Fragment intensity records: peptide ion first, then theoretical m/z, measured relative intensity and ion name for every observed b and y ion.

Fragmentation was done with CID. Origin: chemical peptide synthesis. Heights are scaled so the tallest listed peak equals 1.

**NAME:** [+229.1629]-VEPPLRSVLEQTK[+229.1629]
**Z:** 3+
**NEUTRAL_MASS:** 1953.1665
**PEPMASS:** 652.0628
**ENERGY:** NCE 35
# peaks
748.954 1.000 y11++
458.281 0.300 b2
605.382 0.170 y3
675.403 0.140 b10++
813.475 0.140 y12++
376.276 0.090 y1
734.425 0.090 y4
329.239 0.080 b1
477.323 0.080 y2
555.334 0.060 b3
739.432 0.060 b11++
847.509 0.060 y5
595.359 0.040 y8++
765.471 0.040 b5
789.956 0.040 b12++
1033.609 0.040 y7
461.290 0.030 b6++
473.792 0.030 y6++
554.340 0.030 b8++
504.806 0.020 b7++
610.882 0.020 b9++
700.427 0.020 y10++
946.577 0.020 y6
END

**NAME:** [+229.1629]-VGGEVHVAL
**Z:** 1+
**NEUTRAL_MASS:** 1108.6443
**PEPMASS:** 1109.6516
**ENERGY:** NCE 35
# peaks
907.520 1.000 b7
808.451 0.770 b6
978.557 0.560 b8
671.393 0.280 b5
572.324 0.240 b4
781.420 0.060 y8
443.282 0.020 b3
329.239 0.010 b1
386.260 0.010 b2
END

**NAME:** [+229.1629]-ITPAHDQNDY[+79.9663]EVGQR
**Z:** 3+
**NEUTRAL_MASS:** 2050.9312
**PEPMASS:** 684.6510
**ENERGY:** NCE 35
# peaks
652.251 1.000 y10++
612.392 0.880 b4
611.307 0.720 b9++
432.742 0.660 b6++
797.343 0.550 b11++
831.340 0.430 y6
749.451 0.300 b5
496.772 0.290 b7++
846.877 0.290 b12++
1060.410 0.280 y8
459.267 0.270 y4
360.199 0.260 y3
553.793 0.250 b8++
375.229 0.230 b5++
946.367 0.200 y7
732.822 0.180 b10++
444.302 0.170 b2
864.478 0.150 b6
1303.495 0.140 y10
588.310 0.130 y5
343.254 0.120 b1
720.781 0.120 y11++
939.417 0.120 b14++
875.388 0.100 b13++
230.137 0.080 y4++
473.687 0.080 y7++
804.826 0.060 y13++
855.349 0.060 y14++
594.738 0.050 y9++
530.708 0.040 y8++
756.299 0.040 y12++
992.536 0.040 b7
303.178 0.030 y2
416.173 0.030 y6++
541.355 0.030 b3
1106.579 0.010 b8
1188.468 0.010 y9
END

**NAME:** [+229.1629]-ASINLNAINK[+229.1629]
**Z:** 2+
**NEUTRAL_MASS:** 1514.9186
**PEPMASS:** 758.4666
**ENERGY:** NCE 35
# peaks
376.276 1.000 y1
1015.610 0.654 y7
728.450 0.635 b5
788.483 0.615 y5
674.440 0.539 y4
490.319 0.519 y2
615.366 0.519 b4
1026.615 0.519 b8
913.530 0.481 b7
1215.726 0.481 y9
501.323 0.461 b3
603.403 0.442 y3
842.493 0.404 b6
1140.657 0.346 b9
388.239 0.327 b2
301.207 0.289 b1
901.567 0.269 y6
1128.694 0.231 y8
608.367 0.173 y9++
451.287 0.019 y6++
END

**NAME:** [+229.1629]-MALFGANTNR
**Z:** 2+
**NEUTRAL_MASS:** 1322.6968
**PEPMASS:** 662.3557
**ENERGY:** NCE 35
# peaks
963.501 1.000 y9
545.332 0.860 b3
432.248 0.800 b2
779.379 0.720 y7
632.311 0.710 y6
361.211 0.580 b1
692.400 0.530 b4
820.459 0.510 b6
892.464 0.500 y8
749.422 0.330 b5
934.502 0.270 b7
1149.592 0.270 b9
1035.549 0.170 b8
504.252 0.120 y4
575.290 0.100 y5
390.210 0.060 y3
289.162 0.040 y2
END

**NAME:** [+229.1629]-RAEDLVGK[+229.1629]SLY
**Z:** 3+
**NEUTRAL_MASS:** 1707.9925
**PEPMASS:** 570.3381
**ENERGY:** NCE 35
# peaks
351.193 1.000 b4++
796.477 0.300 y5
457.308 0.290 b2
1008.629 0.290 y7
504.818 0.270 y7++
407.735 0.240 b5++
707.925 0.230 b9++
664.409 0.150 b8++
293.679 0.120 b3++
764.467 0.120 b10++
701.378 0.080 b4
485.780 0.060 b7++
814.462 0.060 b5
895.545 0.060 y6
562.332 0.040 y8++
193.639 0.030 b1++
448.276 0.030 y6++
586.351 0.030 b3
739.455 0.030 y4
913.530 0.030 b6
182.081 0.020 y1
229.158 0.020 b2++
295.165 0.020 y2
398.742 0.020 y5++
1123.656 0.020 y8
386.271 0.010 b1
END

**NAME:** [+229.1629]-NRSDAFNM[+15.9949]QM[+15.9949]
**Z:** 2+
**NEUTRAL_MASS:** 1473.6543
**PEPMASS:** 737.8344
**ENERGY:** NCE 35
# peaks
702.373 1.000 b4
655.311 0.428 b9++
773.410 0.428 b5
920.479 0.143 b6
END

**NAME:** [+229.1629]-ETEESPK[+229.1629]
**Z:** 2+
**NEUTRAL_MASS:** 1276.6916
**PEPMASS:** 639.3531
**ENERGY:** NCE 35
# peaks
473.328 1.000 y2
718.346 0.910 b4
560.361 0.770 y3
805.378 0.680 b5
919.493 0.670 y6
589.303 0.590 b3
359.213 0.490 b1
689.403 0.440 y4
376.276 0.330 y1
818.446 0.240 y5
460.260 0.190 b2
902.430 0.070 b6
END

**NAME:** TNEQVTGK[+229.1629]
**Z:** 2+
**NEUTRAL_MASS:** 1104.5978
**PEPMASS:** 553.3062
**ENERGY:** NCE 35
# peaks
534.345 1.000 y3
433.297 0.360 y2
572.267 0.340 b5
633.413 0.220 y4
473.199 0.170 b4
673.315 0.130 b6
376.276 0.120 y1
761.472 0.090 y5
345.140 0.070 b3
445.761 0.070 y6++
216.098 0.050 b2
730.337 0.050 b7
890.514 0.050 y6
381.240 0.020 y5++
502.782 0.020 y7++
END

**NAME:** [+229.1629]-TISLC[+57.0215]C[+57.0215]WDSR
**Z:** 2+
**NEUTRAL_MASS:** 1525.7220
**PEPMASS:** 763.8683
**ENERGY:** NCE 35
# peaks
1265.586 1.000 b8
262.151 0.440 y2
1083.435 0.260 y8
1196.519 0.140 y9
531.334 0.110 b3
644.418 0.110 b4
964.479 0.110 b6
331.218 0.100 b1
444.302 0.100 b2
804.449 0.100 b5
883.319 0.090 y6
1150.559 0.070 b7
723.288 0.060 y5
996.403 0.060 y7
563.257 0.050 y4
1352.618 0.040 b9
377.178 0.030 y3
598.763 0.020 y9++
END

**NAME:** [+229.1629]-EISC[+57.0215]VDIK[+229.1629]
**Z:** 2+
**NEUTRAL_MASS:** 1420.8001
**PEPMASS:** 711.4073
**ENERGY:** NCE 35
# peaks
933.455 1.000 b6
489.360 0.940 y2
950.518 0.260 y6
376.276 0.250 y1
359.213 0.230 b1
1063.602 0.180 y7
472.297 0.140 b2
604.387 0.140 y3
1046.539 0.140 b7
863.486 0.110 y5
559.329 0.100 b3
703.455 0.080 y4
818.428 0.080 b5
719.360 0.050 b4
475.763 0.020 y6++
END

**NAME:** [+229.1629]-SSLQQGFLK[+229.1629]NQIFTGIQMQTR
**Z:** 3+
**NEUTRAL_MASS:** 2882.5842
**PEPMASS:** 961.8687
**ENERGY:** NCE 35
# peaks
845.488 1.000 b11++
934.477 0.875 y8
1054.599 0.625 b15++
1081.546 0.625 y9
781.459 0.550 b10++
897.498 0.550 y13++
724.437 0.475 b9++
902.030 0.400 b12++
1056.085 0.400 y16++
776.408 0.375 y6
833.430 0.350 y7
830.457 0.300 b6
773.435 0.275 b5
975.564 0.275 b13++
1026.088 0.250 b14++
1355.244 0.250 b20++
1194.630 0.225 y10
1436.731 0.225 y12
645.377 0.200 b4
977.525 0.200 b7
1027.575 0.200 y15++
1175.170 0.200 b17++
1240.690 0.200 b18++
517.318 0.175 b3
663.324 0.175 y5
1090.609 0.175 b8
1111.141 0.175 b16++
1120.115 0.175 y17++
1304.720 0.175 b19++
404.225 0.150 y3
718.869 0.150 y12++
1184.144 0.150 y18++
1322.688 0.125 y11
535.266 0.100 y4
1284.202 0.100 y20++
1447.867 0.075 b9
317.202 0.050 b1
597.819 0.050 y10++
661.848 0.050 y11++
1561.910 0.050 b10
1793.989 0.050 y13
541.277 0.025 y9++
END